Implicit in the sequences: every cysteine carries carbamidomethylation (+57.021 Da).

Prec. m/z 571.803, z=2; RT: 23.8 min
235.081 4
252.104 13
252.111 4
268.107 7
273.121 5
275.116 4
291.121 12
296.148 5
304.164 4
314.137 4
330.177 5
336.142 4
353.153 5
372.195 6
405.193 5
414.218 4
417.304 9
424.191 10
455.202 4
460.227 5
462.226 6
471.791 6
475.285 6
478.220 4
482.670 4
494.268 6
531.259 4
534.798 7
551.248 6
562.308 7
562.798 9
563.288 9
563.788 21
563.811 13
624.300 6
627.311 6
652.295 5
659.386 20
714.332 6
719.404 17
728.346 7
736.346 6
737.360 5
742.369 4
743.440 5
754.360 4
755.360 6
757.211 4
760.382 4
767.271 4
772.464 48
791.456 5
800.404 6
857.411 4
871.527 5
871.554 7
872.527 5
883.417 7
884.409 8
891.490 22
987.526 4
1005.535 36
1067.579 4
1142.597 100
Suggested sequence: HNTAPFSQIK
ID confidence: 99%
Calculated monoisotopic mass: 1141.5880 Da | Matched intensity: 40% | Order taken from the database: P5-F6, S7-Q8, I9-K10
Ions assigned: 235.081 (b2-NH3); 252.111 (b2); 353.153 (b3); 424.191 (b4); 475.285 (y4); 494.268 (y9-H2O++); 562.798 (precursor-H2O++); 563.288 (precursor-NH3++); 719.404 (y6); 883.417 (b8); 891.490 (y8); 987.526 (y9-H2O); 1005.535 (y9); 1142.597 (precursor)

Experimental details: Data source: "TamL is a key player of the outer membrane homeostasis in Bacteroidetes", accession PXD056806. The material is from Flavobacterium johnsoniae. Sample details: medium: CYE medium. The protein sample was treated with trypsin for digestion. Instrument of acquisition: timsTOF Pro.